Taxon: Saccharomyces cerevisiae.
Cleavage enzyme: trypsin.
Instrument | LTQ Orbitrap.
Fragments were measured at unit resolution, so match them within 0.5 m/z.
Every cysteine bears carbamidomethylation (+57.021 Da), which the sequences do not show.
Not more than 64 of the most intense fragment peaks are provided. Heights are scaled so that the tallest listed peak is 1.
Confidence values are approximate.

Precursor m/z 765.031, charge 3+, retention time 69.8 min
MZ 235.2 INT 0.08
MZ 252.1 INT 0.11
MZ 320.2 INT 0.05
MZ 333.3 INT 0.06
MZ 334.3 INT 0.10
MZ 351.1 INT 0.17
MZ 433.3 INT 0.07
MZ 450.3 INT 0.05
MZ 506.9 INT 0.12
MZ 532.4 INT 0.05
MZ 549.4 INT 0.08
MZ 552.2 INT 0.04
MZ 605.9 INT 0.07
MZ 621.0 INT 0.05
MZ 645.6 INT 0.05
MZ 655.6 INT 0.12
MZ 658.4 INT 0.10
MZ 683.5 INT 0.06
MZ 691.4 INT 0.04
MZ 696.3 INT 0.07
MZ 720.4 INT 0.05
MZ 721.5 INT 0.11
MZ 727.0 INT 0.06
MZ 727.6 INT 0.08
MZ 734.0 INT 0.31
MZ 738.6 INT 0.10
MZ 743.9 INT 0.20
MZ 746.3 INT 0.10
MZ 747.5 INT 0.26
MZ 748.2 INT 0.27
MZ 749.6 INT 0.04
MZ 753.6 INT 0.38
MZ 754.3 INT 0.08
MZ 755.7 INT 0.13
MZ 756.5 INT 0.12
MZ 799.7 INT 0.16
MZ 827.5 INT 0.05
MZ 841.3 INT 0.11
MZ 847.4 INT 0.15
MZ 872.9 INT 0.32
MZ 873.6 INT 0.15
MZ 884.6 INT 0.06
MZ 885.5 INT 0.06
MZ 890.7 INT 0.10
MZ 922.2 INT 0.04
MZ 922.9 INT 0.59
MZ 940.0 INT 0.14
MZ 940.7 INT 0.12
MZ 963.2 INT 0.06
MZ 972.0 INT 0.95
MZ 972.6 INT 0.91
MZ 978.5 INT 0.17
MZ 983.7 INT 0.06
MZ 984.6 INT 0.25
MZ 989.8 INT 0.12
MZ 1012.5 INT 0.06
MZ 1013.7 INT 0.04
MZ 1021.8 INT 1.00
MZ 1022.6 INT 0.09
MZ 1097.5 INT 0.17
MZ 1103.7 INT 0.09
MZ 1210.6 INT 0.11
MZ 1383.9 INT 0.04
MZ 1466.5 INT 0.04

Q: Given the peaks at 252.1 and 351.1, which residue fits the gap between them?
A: The gap is 99.0, which matches valine (V), residue mass 99.1.

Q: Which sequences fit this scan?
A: NHVVVFMPEIDKETMGGSM[+15.9949]R
Confidence: strong
Alternatives: NHVVVFMPEIDKETM[+15.9949]GGSMR - very weak

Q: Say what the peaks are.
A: 1021.8 = y18²⁺, 972.0 = y17²⁺, 922.9 = y16²⁺, 872.9 = y15²⁺, 734.0 = y13²⁺, 351.1 = b3, 799.7 = y14²⁺, 506.9 = y9²⁺, 252.1 = b2, 334.3 = b3-NH3, 658.4 = b18³⁺, 235.2 = b2-NH3, 549.4 = b5, 696.3 = b6, 433.3 = b4-NH3, 1012.5 = y9, 333.3 = b3-H2O, 884.6 = y8, 450.3 = b4, 532.4 = b5-NH3, 827.5 = b7, 621.0 = y11²⁺, 1466.5 = y13, 1013.7 = y9 13C

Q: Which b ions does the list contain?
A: b2, b3, b4, b5, b6, b7 and b18.